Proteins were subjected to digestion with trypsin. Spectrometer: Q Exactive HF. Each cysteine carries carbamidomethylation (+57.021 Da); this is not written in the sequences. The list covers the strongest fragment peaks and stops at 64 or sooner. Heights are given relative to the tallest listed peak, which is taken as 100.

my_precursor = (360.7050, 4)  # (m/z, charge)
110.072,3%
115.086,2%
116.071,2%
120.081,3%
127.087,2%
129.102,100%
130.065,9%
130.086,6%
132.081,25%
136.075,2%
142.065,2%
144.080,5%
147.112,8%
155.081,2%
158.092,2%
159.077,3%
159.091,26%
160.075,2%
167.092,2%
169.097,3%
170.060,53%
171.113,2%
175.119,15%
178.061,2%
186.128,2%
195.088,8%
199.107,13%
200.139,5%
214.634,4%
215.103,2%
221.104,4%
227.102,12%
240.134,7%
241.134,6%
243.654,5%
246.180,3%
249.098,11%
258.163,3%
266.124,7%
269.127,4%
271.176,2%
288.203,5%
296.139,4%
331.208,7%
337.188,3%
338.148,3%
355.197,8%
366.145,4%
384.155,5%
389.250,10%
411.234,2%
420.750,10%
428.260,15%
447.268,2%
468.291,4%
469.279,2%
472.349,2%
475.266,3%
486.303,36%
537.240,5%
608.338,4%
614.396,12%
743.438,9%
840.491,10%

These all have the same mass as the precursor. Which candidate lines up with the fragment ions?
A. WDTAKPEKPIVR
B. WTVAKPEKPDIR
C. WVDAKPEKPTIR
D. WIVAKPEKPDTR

C, i.e. WVDAKPEKPTIR.

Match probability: 0.99
Peak annotations: 486.303 y4, 159.091 imm(W), 175.119 y1, 614.396 y5, 389.250 y3, 840.491 y7, 420.750 y7^2, 743.438 y6, 355.197 int(KPE), 243.654 y4^2, 288.203 y2, 468.291 y4-18, 337.188 int(KPE-18), 469.279 y4-17, 271.176 y2-17, 158.092 y1-17